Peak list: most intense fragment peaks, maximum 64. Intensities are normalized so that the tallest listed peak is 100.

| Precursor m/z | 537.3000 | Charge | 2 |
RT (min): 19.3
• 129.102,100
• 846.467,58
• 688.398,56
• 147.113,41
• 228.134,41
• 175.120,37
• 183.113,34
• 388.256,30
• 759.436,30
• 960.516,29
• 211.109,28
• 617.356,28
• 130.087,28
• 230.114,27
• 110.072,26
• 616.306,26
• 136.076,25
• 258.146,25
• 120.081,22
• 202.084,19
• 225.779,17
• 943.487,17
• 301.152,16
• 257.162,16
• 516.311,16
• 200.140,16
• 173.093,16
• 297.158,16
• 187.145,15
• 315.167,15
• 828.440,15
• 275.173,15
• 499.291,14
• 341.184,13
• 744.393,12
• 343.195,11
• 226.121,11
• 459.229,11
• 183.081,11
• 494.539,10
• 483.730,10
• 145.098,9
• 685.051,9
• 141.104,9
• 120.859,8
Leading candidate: INSAATQLQK [99%]
Monoisotopic mass: 1072.5877 Da
Error: -2.1 ppm
Explained intensity: 69%
Cleavages seen: 9 of 9
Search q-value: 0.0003
Residues whose order the peaks leave open: none
Peak annotations:
147.113 y1
275.173 y2
388.256 y3
516.311 y4
617.356 y5
688.398 y6
759.436 y7
846.467 y8
960.516 y9
228.134 b2
315.167 b3
129.102 y1-H2O
130.087 y1-NH3
257.162 y2-H2O
258.146 y2-NH3
499.291 y4-NH3
943.487 y9-NH3
211.109 b2-NH3
297.158 b3-H2O
200.140 a2
145.098 internal-AT-CO
173.093 internal-AT
202.084 internal-NS
230.114 internal-TQ
301.152 internal-ATQ
343.195 internal-TQL

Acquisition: Cleavage enzyme: trypsin. The fragmentation method was HCD.